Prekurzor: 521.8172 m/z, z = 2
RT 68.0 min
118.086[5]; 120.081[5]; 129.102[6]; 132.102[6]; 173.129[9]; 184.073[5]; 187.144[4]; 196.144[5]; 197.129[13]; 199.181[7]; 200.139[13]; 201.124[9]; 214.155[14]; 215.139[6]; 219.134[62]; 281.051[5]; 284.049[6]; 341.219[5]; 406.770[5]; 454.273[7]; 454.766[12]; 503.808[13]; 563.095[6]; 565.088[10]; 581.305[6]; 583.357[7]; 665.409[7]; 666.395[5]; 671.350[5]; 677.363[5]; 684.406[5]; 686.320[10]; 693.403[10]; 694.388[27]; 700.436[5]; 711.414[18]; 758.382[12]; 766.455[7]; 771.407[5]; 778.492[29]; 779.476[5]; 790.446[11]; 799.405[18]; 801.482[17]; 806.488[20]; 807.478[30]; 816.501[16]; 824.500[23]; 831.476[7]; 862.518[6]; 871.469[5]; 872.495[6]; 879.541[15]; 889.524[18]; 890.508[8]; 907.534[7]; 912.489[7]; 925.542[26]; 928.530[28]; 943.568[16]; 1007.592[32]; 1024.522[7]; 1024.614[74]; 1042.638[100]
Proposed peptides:
* QINKNLLTV (99%)
Monoisotopic mass: 1041.6182 Da | Precursor error: +1.5 ppm | Bond coverage: 4 of 8 | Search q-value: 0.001 | From protein: DNA-dependent protein kinase catalytic subunit (PRKDC, P78527) | Protein's organism: Homo sapiens | Observed mass: 1041.620 Da | Order not fixed by the main ion series: Q1-I2, N3-L6
Ions assigned:
y1: 118.086
y2-H2O: 201.124
a2: 214.155
y2: 219.134
NLL internal: 341.219
b8-H2O^2: 454.273
b8-NH3^2: 454.766
b5-NH3: 581.305
b6-H2O: 693.403
b6-NH3: 694.388
b6: 711.414
y7: 801.482
b7-H2O: 806.488
b7-NH3: 807.478
b7: 824.500
b8-H2O: 907.534
b8: 925.542

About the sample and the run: Species: Homo sapiens. Protease: none. Instrument = Orbitrap Ascend.